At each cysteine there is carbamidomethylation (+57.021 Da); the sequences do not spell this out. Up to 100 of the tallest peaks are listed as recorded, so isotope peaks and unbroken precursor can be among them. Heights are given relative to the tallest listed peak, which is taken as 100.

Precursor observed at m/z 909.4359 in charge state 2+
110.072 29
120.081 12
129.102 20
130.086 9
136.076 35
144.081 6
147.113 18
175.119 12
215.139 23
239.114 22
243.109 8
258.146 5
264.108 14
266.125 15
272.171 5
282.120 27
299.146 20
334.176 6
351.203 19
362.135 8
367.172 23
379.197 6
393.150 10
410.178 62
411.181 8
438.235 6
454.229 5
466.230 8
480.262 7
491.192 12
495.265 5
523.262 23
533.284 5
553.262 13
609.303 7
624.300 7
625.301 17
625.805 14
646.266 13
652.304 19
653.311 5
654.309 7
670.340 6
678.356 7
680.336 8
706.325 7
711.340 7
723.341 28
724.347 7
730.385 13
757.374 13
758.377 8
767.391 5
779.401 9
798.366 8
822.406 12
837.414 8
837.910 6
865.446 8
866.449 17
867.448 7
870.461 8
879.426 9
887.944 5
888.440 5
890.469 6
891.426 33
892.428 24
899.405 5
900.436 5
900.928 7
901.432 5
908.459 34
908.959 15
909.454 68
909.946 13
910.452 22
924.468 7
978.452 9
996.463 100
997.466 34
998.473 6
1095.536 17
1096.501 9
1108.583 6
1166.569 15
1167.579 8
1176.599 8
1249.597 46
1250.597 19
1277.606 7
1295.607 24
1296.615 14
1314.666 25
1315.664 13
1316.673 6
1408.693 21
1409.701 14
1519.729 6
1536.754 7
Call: (carb)-THQIEAVPTSSASDGFK, 99%
PTMs: carbamylation on the N-terminus; Formula: C77H120N22O29; Intensity explained: 48%; Taxon: Homo sapiens; Measured neutral mass: 1816.857 Da; Order taken from the database: G15-F16
Peak annotations:
ion	m/z
y1	147.113
y3	351.203
y4	466.230
y5	553.262
y6	624.300
y8	798.366
y9	899.405
y10	996.463
y11	1095.536
y12	1166.569
y13	1295.607
y14	1408.693
y15	1536.754
y16²⁺	837.414
b2	282.120
b3	410.178
b4	523.262
b5	652.304
b6	723.341
b7	822.406
y1-H2O	129.102
y1-NH3	130.086
y3-NH3	334.176
y10-H2O	978.452
y13-H2O	1277.606
y15-NH3	1519.729
b2-H2O	264.108
b3-NH3	393.150
a4	495.265
precursor-H2O²⁺	900.436
precursor-NH3²⁺	900.928
int HQ	266.125
Imm-H	110.072
Imm-F	120.081
b3 isotope	411.181
b5 isotope	653.311
b6 isotope	724.347
y16²⁺ isotope	837.910
precursor-NH3²⁺ isotope	901.432
y10 isotope	997.466
y10 2nd isotope	998.473
y12 isotope	1167.579
y13 isotope	1296.615
y14 isotope	1409.701

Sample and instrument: The biological material was derived from Homo sapiens. Recorded for this sample: material: liver tissue; method: LC-MS/MS, Q Exactive HF. The digest was prepared with trypsin. Fragmentation = HCD.